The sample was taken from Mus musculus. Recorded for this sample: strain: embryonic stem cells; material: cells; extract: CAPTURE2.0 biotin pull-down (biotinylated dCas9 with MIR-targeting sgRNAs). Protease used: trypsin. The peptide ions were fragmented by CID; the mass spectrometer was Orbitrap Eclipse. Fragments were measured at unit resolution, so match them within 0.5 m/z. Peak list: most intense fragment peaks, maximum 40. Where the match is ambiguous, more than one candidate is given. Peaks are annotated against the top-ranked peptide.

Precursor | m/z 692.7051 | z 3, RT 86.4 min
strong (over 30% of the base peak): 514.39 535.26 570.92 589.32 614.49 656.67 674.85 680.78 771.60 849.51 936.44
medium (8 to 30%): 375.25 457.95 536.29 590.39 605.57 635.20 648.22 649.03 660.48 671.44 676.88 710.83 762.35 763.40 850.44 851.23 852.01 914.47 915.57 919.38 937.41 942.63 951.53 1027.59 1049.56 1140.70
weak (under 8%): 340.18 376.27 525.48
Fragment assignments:
mz,ion
375.25,y3
535.26,y4
648.22,y5
762.35,y6
849.51,y7
936.44,y8
1049.56,y9
525.48,y9^2
589.32,b3
914.47,b6
1027.59,b7
514.39,b7^2
1140.70,b8
570.92,b8^2
614.49,b9^2
771.60,b12^2
951.53,b15^2
919.38,y8-NH3
605.57,b9-H2O^2
649.03,b10-H2O^2
942.63,b15-H2O^2
376.27,y3+i
536.29,y4+i
590.39,b3+i
763.40,y6+i
850.44,y7+i
915.57,b6+i
937.41,y8+i
Candidates, best first:
- [TMT6plex]-IDMVPELLSSNLC[Carbamidomethyl]SLR - 99%
Elemental formula: C86[13C]4H155N22[15N]O28S2 | Precursor error: -1.1 ppm | From protein: Exosome complex exonuclease RRP44 (Dis3, Q9CSH3) | Location: 537-552 | Protein's organism: Mus musculus | Measured neutral mass: 2075.093 Da